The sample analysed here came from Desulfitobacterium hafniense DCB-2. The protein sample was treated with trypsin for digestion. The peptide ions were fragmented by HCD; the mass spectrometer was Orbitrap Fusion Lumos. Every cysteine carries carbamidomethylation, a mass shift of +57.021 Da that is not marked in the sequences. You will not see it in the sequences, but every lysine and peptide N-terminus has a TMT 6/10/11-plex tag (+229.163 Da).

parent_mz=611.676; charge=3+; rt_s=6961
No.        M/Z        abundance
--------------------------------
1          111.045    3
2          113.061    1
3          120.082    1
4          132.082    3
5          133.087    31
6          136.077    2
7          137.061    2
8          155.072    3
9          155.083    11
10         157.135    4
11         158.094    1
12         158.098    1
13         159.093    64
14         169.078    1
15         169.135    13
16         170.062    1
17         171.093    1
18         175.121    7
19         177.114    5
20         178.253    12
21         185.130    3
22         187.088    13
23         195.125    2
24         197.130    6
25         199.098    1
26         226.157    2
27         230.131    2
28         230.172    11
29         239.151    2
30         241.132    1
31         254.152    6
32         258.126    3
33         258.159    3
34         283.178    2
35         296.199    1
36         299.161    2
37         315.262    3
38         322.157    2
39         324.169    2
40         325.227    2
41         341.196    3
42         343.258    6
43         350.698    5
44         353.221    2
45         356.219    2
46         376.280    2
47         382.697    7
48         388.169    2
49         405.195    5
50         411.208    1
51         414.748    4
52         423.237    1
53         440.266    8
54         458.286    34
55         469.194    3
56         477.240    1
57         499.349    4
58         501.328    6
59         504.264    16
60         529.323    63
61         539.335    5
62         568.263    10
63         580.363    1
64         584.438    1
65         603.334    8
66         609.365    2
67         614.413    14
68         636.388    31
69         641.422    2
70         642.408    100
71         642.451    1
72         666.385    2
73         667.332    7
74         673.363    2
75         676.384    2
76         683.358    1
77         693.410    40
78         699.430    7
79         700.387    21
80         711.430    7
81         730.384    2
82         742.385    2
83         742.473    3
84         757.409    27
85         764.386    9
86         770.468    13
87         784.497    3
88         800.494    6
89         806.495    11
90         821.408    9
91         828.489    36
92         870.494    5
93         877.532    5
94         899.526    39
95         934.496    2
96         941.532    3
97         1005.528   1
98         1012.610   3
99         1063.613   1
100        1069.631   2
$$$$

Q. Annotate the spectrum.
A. 642.408 -> b4, 159.093 -> imm(W), 529.323 -> b3, 899.526 -> b6, 828.489 -> b5, 458.286 -> b2, 757.409 -> y7-64, 700.387 -> y6-64, 504.264 -> y4-64, 614.413 -> a4, 169.135 -> internal-PV-28, 230.172 -> intact tag, 155.083 -> internal-GP, 568.263 -> y4, 821.408 -> y7, 764.386 -> y6, 603.334 -> y5-64, 382.697 -> y6(2+), 667.332 -> y5, 175.121 -> y1, 197.130 -> internal-PV, 343.258 -> b1, 501.328 -> a3, 800.494 -> a5, 254.152 -> internal-GPV, 405.195 -> y3-64, 870.494 -> y8-64, 350.698 -> y6-64(2+), 157.135 -> internal-AI-28, 941.532 -> y9-64, 469.194 -> y3, 258.126 -> internal-WA, 258.159 -> y2-64, 315.262 -> a1, 1012.610 -> b7, 185.130 -> internal-AI, 230.131 -> internal-WA-28, 1069.631 -> b8, 353.221 -> internal-GPVV, 934.496 -> y8, 322.157 -> y2, 158.094 -> y1-17, 411.208 -> y7(2+), 296.199 -> internal-PVV, 1005.528 -> y9

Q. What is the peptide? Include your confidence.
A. IDAIWAIGPVVM[Oxidation]M[Oxidation]R
Estimated confidence: 0.99
Competing matches: none

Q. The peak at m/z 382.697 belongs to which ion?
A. The peak at m/z 382.697 is assigned to y6(2+), which represents the last 6 residues (PVVMMR), charge 2+.

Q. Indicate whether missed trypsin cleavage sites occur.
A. None.

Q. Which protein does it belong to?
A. Oxidoreductase FAD/NAD(P)-binding domain protein (Dhaf_3502, B8FQ59), residues 183 to 196.